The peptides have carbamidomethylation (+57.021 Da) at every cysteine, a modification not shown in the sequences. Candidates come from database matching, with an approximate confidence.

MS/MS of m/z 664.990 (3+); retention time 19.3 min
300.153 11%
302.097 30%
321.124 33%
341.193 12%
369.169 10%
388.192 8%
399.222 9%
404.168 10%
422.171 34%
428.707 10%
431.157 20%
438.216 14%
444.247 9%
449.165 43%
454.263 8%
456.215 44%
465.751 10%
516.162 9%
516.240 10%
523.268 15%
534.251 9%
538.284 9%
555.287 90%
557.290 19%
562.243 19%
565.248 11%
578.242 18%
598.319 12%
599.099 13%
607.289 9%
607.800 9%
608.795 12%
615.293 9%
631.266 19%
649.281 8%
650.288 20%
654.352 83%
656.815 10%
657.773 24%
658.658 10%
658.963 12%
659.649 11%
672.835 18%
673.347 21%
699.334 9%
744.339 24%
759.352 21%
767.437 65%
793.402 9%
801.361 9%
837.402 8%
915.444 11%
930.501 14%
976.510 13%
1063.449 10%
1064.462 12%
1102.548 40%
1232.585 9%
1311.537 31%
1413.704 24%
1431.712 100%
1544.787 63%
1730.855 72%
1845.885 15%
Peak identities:
  1431.712 y(13)+
  555.287 y(5)+
  654.352 y(6)+
  1730.855 y(16)+
  767.437 y(7)+
  1544.787 y(14)+
  456.215 y(4)+
  449.165 b(4)+
  1102.548 y(10)+
  302.097 internal DGE
  1413.704 y(13)-H2O+
  431.157 b(4)-H2O+
  562.243 b(5)+
  631.266 b(6)-H2O+
  672.835 y(12)++
  1845.885 y(17)+
  523.268 y(9)++
  930.501 y(8)+
  341.193 y(3)+
  1064.462 b(10)+ M+1
  300.153 internal GEI
  1063.449 b(10)+
  465.751 y(8)++
  534.251 a(5)+
  607.289 y(11)-H2O++
  649.281 b(6)+
Call: FDGEISIEGDYLVVDGHK
Certainty: very strong, 99%
Formula: C89H133N21O31 | Explained intensity: 62% | Bond coverage: 13 of 17 | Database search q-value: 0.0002 | Source protein: Glyceraldehyde-3-phosphate dehydrogenase (Amuc_1417, B2UKW7) | Protein positions: 53-70 | Organism: Akkermansia muciniphila | Precursor neutral mass: 1991.948 Da | Order not shown by the fragments: G3-E4, I7-E8, G16-K18

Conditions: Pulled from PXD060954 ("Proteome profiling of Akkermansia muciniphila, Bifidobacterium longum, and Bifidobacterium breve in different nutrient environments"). Sample species: Akkermansia muciniphila ATCC BAA-835. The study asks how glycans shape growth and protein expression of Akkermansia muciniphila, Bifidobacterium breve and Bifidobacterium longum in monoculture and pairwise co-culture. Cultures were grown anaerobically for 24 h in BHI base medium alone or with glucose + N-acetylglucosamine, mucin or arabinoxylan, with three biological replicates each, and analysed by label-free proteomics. Experimental condition: strain: ATCC BAA-835; treatment: monoculture; medium: BHI base medium; material: cell pellet; time: 24 h. The enzyme used for digestion was trypsin. MS instrument: timsTOF Pro.